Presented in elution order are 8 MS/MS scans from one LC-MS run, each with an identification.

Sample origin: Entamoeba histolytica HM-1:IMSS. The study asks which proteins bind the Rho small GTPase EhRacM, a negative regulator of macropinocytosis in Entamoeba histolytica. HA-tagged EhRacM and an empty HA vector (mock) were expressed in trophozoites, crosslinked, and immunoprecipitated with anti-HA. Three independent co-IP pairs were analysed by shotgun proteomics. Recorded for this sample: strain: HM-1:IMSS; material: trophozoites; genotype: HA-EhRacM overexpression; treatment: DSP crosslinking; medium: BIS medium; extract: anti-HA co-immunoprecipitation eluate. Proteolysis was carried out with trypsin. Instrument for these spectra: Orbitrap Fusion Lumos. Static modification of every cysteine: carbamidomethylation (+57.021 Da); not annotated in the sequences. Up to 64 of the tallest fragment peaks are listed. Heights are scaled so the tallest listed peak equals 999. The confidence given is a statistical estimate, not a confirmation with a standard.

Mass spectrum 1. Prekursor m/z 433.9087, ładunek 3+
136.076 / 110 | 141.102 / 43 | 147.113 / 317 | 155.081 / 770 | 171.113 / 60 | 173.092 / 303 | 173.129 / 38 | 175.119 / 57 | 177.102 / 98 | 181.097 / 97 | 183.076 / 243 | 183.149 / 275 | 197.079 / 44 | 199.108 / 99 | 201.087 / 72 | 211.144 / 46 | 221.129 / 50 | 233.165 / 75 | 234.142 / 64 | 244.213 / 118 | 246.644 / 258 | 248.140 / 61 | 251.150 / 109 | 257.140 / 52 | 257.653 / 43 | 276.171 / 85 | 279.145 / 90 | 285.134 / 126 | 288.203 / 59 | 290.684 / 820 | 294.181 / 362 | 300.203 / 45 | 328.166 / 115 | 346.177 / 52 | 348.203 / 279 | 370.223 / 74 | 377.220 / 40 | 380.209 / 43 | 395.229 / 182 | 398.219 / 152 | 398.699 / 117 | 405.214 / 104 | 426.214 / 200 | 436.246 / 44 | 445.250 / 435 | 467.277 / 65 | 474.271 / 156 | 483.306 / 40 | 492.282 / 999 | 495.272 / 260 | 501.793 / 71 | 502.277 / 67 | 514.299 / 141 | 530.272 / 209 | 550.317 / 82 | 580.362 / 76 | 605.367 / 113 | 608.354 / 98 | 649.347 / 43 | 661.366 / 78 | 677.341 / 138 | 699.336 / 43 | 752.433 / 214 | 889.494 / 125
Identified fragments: y1 = 147.113, internal PT-28 = 171.113, a2 = 173.092, internal PT-18 = 181.097, b2-18 = 183.076, internal PI-28 = 183.149, internal PT = 199.108, b2 = 201.087, internal PI = 211.144, y4^2 = 246.644, internal IH = 251.150, internal HF-28 = 257.140, y2-18 = 276.171, internal HF = 285.134, y2 = 294.181, internal PTF-18 = 328.166, internal PTF = 346.177, internal PIH = 348.203, y3-18 = 377.220, y3 = 395.229, internal IHF = 398.219, y7-18^2 = 436.246, y7^2 = 445.250, y4-18 = 474.271, y4 = 492.282, internal PIHF = 495.272, y8^2 = 501.793, b5-18 = 530.272, y9^2 = 550.317, y5 = 605.367, internal PIHFI = 608.354, b6-18 = 677.341, y6 = 752.433, y7 = 889.494
Plausible peptides: {"EAPIHFIPTFK": "99%"}

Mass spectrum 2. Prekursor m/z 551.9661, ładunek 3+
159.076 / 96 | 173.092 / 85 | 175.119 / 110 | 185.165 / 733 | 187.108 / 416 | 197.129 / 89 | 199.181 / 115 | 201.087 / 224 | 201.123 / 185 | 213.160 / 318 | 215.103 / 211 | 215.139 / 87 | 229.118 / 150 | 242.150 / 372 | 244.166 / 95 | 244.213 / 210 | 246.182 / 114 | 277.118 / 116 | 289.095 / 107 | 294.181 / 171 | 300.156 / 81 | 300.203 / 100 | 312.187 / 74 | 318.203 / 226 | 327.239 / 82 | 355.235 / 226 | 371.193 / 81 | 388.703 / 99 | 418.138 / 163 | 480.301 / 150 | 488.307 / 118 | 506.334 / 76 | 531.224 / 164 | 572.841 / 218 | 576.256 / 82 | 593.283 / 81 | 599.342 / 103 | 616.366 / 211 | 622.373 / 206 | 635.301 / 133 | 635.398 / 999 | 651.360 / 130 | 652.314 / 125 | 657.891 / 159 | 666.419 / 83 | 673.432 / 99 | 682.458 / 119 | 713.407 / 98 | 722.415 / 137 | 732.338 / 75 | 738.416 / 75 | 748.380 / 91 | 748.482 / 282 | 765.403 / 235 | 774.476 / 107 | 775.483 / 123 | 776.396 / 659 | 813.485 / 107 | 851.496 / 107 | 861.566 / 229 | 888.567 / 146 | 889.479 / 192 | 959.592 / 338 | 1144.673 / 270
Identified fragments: y2 = 246.182, y6^2 = 388.703, y4 = 488.307, y5-17 = 599.342, y5 = 616.366, b6 = 652.314, b7-17 = 748.380, b7 = 765.403, y6 = 776.396, y7 = 889.479
Plausible peptides: {"NPVHFGLLCQELVK": "90%"}

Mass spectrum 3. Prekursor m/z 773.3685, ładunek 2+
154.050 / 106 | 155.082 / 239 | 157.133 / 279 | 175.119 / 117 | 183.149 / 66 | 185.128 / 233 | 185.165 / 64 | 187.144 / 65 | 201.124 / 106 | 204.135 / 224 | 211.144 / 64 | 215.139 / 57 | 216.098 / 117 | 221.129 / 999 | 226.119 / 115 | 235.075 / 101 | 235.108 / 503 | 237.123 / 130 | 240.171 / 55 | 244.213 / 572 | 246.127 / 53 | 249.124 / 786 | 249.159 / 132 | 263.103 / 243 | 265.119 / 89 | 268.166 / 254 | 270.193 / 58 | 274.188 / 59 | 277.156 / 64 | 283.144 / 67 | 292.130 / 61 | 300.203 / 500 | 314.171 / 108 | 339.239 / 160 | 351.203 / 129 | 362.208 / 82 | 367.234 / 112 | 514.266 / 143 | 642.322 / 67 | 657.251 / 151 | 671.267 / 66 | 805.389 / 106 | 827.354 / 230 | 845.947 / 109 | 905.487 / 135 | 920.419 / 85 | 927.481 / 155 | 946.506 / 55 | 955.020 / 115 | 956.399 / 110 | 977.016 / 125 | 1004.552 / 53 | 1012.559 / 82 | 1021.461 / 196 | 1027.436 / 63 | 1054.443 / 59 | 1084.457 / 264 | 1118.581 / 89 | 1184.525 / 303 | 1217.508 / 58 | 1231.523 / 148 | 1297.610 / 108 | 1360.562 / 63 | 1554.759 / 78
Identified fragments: y2 = 204.135, a2 = 221.129, b2 = 249.124, y3 = 351.203, b3 = 362.208, y4 = 514.266, y5 = 642.322, y6 = 805.389, y7 = 920.419, y8 = 1021.461, y9 = 1184.525, y10 = 1297.610
Plausible peptides: {"TFIYTDYQYFGK": "99%"}

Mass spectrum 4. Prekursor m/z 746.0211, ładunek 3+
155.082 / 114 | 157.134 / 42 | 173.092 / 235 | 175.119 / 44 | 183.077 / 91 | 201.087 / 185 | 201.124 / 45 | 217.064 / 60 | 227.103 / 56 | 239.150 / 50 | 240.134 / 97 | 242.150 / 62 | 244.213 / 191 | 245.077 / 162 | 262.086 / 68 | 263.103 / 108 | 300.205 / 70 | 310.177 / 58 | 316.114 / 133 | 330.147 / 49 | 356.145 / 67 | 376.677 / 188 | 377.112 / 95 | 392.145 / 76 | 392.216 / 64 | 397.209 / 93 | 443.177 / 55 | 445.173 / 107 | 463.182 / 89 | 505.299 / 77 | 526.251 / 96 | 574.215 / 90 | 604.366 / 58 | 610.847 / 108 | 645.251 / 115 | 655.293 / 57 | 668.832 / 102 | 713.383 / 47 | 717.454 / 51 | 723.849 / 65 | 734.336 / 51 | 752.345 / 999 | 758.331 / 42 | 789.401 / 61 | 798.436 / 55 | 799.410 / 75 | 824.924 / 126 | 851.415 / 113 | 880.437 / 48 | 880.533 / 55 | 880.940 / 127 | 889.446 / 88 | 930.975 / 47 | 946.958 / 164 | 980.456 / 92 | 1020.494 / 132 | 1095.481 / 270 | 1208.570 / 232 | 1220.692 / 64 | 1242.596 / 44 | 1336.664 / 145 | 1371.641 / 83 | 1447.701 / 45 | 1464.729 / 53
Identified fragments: b2 = 262.086, b3 = 377.112, y4 = 392.216, y5 = 505.299, y6 = 604.366, y11^2 = 610.847, y7 = 717.454, y14^2 = 799.410, y15^2 = 880.940, y11 = 1220.692
Plausible peptides: {"M[Oxidation]NDVYFDDPDKYLVLSGTK": "90%"}

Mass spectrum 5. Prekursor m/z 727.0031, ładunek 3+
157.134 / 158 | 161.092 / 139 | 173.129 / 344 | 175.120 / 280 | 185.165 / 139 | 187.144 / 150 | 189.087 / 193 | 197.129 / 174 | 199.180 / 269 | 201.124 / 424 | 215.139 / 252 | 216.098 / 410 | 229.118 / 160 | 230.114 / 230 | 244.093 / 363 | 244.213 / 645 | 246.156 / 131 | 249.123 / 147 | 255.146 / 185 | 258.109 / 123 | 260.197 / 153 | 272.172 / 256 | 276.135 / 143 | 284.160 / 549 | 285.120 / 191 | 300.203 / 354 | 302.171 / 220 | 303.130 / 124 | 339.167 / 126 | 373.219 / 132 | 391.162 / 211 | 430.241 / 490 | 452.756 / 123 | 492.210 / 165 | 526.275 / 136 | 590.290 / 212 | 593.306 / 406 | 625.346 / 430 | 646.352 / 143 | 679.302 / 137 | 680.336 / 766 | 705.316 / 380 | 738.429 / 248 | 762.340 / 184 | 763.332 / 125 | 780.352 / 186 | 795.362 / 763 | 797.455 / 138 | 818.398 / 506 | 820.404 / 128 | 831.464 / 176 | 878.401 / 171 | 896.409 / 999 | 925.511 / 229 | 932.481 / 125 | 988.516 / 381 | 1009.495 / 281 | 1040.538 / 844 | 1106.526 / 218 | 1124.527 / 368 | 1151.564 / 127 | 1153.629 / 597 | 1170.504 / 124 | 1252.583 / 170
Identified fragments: y1 = 175.120, b2 = 216.098, y2-17 = 255.146, y2 = 272.172, b3-18 = 285.120, b3 = 303.130, y3 = 373.219, internal FQD = 391.162, y4 = 430.241, internal TFQD = 492.210, y5 = 593.306, b6 = 679.302, y6 = 680.336, b7-18 = 762.340, b7-17 = 763.332, b7 = 780.352, y7 = 795.362, y8-18 = 878.401, y8 = 896.409, y9 = 1009.495, y10 = 1124.527, b10 = 1170.504, y11 = 1252.583
Plausible peptides: {"TNSFTQTFQDLTDSYGTPR": "99%"}

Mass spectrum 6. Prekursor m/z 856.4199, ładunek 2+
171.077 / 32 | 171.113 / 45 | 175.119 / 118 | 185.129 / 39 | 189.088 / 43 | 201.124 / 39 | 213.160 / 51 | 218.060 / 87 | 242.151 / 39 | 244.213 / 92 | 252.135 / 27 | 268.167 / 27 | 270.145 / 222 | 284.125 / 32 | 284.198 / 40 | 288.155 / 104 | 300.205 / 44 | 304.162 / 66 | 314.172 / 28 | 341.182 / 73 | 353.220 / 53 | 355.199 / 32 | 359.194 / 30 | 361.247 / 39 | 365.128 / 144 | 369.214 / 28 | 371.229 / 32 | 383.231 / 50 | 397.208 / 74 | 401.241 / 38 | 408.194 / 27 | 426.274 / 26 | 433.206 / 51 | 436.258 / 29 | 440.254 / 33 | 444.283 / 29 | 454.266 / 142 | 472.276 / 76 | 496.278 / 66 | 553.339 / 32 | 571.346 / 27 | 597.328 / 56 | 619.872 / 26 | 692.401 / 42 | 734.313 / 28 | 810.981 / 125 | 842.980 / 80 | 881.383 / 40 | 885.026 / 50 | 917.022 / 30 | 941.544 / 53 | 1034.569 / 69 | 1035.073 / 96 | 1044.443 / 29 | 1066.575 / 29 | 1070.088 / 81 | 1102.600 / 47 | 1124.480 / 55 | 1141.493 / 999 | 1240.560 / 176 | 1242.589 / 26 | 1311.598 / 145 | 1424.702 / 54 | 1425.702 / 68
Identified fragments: b2-18 = 171.077, internal AV = 171.113, y1 = 175.119, internal LA = 185.129, b2 = 189.088, internal VL = 213.160, internal AVP = 268.167, b3-18 = 270.145, internal VLA = 284.198, b3 = 288.155, y2 = 304.162, internal SVLA = 371.229, b4-18 = 383.231, b4 = 401.241, internal PYF = 408.194, y3 = 433.206, a5 = 444.283, b5-18 = 454.266, b5 = 472.276, b6-18 = 553.339, b6 = 571.346, y5 = 734.313, y6 = 881.383, y7 = 1044.443, y8-17 = 1124.480, y8 = 1141.493, y9 = 1240.560, y10 = 1311.598, y11 = 1424.702, y11 M+1 = 1425.702
Plausible peptides: {"TSVLAVPYFWDEER": "99%"}

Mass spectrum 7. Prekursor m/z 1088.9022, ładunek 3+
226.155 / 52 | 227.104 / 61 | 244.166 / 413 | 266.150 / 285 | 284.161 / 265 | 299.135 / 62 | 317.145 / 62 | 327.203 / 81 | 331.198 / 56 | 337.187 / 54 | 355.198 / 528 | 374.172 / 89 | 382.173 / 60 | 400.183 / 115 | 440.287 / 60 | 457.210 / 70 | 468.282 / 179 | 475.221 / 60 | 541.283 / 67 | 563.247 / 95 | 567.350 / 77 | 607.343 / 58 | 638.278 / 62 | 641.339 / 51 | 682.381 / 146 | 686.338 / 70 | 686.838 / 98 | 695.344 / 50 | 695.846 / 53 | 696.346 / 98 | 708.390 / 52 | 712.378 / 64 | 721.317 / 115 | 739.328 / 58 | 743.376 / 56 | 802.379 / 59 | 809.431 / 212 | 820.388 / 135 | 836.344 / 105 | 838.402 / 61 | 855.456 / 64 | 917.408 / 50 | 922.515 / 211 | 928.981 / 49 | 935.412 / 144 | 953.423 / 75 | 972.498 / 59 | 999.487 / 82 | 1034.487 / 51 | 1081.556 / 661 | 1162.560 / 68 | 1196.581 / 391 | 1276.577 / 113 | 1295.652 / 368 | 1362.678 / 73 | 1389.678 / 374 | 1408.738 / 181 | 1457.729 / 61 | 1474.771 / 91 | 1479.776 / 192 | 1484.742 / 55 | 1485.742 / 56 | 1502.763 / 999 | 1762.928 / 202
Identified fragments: y2-18 = 226.155, internal PE = 227.104, y2 = 244.166, internal PSV-18 = 266.150, internal PSV = 284.161, b3-18 = 299.135, b3 = 317.145, internal PSVA = 355.198, internal PEF = 374.172, b4-18 = 400.183, internal PSVAI = 468.282, internal PEFT = 475.221, y9^2 = 541.283, b5-18 = 563.247, internal PSVAIV = 567.350, y5 = 607.343, internal PEFTY = 638.278, b12-18^2 = 686.338, b12-17^2 = 686.838, b12^2 = 695.344, b12^2 M+1 = 695.846, internal PIAHYN = 696.346, y6 = 708.390, internal PEFTYT = 739.328, b13-17^2 = 743.376, y7 = 855.456, b17^2 = 928.981, b9 = 999.487, y9 = 1081.556, b10 = 1162.560, y10 = 1196.581, y11 = 1295.652, b12 = 1389.678, y12 = 1408.738, y26^2 = 1474.771, y13 = 1479.776, b13-18 = 1484.742, b13-17 = 1485.742, b13 = 1502.763, y16 = 1762.928
Plausible peptides: {"TNTTYPIAHYNLIPSVAIVDPEFTYTVPK": "99%"}

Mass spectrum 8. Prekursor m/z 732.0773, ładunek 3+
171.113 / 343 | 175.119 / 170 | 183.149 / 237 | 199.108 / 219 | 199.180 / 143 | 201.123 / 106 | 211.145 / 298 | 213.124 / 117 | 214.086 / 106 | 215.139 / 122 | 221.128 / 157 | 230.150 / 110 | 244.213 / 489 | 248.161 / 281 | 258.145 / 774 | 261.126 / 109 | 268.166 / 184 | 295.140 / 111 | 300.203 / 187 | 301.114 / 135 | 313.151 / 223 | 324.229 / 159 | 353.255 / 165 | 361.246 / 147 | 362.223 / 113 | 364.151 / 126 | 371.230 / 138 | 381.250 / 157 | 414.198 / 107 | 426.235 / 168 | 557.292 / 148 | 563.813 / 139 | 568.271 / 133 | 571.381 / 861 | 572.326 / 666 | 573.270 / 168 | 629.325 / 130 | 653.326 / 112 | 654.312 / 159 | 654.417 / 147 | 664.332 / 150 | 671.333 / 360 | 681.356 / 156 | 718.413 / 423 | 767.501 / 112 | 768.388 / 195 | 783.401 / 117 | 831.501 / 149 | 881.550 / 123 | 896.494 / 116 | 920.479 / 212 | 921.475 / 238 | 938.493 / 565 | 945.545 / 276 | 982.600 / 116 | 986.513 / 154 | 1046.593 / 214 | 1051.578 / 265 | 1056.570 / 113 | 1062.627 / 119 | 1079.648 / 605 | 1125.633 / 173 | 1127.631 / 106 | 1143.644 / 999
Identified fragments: internal GL = 171.113, internal PL-28 = 183.149, internal PT = 199.108, internal PL = 211.145, internal IT = 215.139, a3 = 230.150, y2 = 248.161, b3 = 258.145, internal LM[Oxidation] = 261.126, internal PLG = 268.166, internal PTN-18 = 295.140, internal GEN = 301.114, internal PTN = 313.151, internal PII = 324.229, y3 = 361.246, b4 = 371.230, internal PLGI = 381.250, internal LGEN = 414.198, internal IPTN = 426.235, b6 = 557.292, y10-17^2 = 563.813, y5 = 571.381, y10^2 = 572.326, internal PTNLM[Oxidation] = 573.270, b7-18 = 653.326, b7-17 = 654.312, y6-64 = 654.417, b7 = 671.333, y6 = 718.413, y7-64 = 767.501, b8 = 768.388, y7 = 831.501, y8-64 = 881.550, b10-18 = 920.479, b10-17 = 921.475, b10 = 938.493, y8 = 945.545, y9 = 1046.593, b11 = 1051.578, y10-64 = 1079.648, y10-18 = 1125.633, y10 = 1143.644
Plausible peptides: {"SGLLGENPLGIPTNLM[Oxidation]PIITK": "99%"}